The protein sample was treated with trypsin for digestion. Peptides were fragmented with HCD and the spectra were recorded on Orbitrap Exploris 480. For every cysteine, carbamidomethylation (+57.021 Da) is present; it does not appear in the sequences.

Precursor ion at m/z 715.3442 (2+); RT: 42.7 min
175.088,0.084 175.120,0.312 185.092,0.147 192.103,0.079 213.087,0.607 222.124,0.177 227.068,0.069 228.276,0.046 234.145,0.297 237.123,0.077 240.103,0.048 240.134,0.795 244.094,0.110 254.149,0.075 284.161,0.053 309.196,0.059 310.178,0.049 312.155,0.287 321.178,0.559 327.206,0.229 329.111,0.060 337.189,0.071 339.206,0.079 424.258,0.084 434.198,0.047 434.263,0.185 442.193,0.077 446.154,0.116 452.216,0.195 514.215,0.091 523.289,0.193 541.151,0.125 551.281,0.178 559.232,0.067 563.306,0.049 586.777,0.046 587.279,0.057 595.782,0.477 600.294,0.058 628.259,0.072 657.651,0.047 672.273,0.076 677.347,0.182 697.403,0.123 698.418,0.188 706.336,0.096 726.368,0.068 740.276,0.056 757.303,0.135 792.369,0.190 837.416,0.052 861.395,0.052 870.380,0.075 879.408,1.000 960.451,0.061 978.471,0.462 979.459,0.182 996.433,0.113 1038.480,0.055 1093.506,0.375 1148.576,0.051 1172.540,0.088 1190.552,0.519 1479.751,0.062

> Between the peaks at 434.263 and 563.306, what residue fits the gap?
The observed gap, 129.043, agrees with the residue mass of glutamate (E), 129.043.

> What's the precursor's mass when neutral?
1428.674 Da. Working: subtract the proton mass 1.00728 from the m/z, then multiply by 2.

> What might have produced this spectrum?
(-17.03)-QKPDVSDNEISSK
Match confidence: 99%
Next best: n/a

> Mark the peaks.
879.408 y8; 240.134 b2; 213.087 int PD; 321.178 y3; 1190.552 y11; 595.782 y11(2+); 978.471 y9; 1093.506 y10; 234.145 y2; 312.155 int PDV; 452.216 b4; 523.289 a5; 792.369 y7; 434.263 y4; 677.347 y6; 551.281 b5; 222.124 b2-18; 185.092 int PD-28; 446.154 int SDNE; 996.433 b9; 244.094 int NE; 706.336 p-18(2+); 514.215 int PDVSD; 1172.540 y11-18; 628.259 int PDVSDN; 337.189 b3; 309.196 a3; 587.279 y11-18(2+) isotope; 861.395 y8-18; 563.306 y5; 434.198 b8(2+); 586.777 y11-18(2+)

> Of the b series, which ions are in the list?
b2, b3, b4, b5, b8 and b9.